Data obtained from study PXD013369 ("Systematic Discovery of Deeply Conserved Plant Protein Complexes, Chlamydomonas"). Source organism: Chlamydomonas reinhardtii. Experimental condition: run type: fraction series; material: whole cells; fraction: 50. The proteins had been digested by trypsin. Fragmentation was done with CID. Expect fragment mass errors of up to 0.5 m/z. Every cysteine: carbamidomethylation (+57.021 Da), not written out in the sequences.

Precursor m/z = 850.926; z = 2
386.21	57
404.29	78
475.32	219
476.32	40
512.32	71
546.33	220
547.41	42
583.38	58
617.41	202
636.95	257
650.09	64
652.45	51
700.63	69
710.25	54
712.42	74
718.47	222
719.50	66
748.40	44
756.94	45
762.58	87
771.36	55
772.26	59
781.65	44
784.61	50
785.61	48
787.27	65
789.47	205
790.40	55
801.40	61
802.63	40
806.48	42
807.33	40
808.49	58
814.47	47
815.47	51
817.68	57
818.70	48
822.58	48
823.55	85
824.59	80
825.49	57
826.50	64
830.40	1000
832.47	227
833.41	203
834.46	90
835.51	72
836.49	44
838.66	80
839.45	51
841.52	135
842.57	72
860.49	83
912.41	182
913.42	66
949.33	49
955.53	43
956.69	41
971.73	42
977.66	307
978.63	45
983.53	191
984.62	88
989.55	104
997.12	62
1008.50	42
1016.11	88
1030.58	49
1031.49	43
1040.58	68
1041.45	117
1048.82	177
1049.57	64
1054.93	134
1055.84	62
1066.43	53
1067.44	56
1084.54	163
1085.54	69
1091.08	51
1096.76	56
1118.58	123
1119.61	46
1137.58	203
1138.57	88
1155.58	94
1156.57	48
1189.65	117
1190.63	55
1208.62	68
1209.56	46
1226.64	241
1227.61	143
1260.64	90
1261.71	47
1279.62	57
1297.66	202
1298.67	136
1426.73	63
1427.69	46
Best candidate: GAQLAAAEEAATAAAEQK
Chance of being right: 0.99
Modified residues: none; Monoisotopic mass: 1699.8377 Da; Share of listed intensity explained: 45%; Bonds covered: 11 of 17; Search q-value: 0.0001; From protein: SART-1 family protein (CHLRE_03g156100v5, A0A2K3DW25); Protein positions: 347-364; Neutral mass: 1699.837 Da
Matched peaks: y3 404.29, y4 475.32, y5 546.33, y6 617.41, y7 718.47, y8 789.47, y9 860.49, y10 989.55, y11 1118.58, y12 1189.65, y13 1260.64, b6 512.32, b7 583.38, b8 712.42, b9 841.52, b10 912.41, b11 983.53, b12 1084.54, b13 1155.58, b14 1226.64, b15 1297.66, y3-18 386.21, b13-18 1137.58, b14-18 1208.62, b15-18 1279.62, a11 955.53, y4+i 476.32, y5+i 547.41, y7+i 719.50, y8+i 790.40, b10+i 913.42, b11+i 984.62, b12+i 1085.54, y11+i 1119.61, b13+i 1156.57, y12+i 1190.63, b14+i 1227.61, y13+i 1261.71, b15+i 1298.67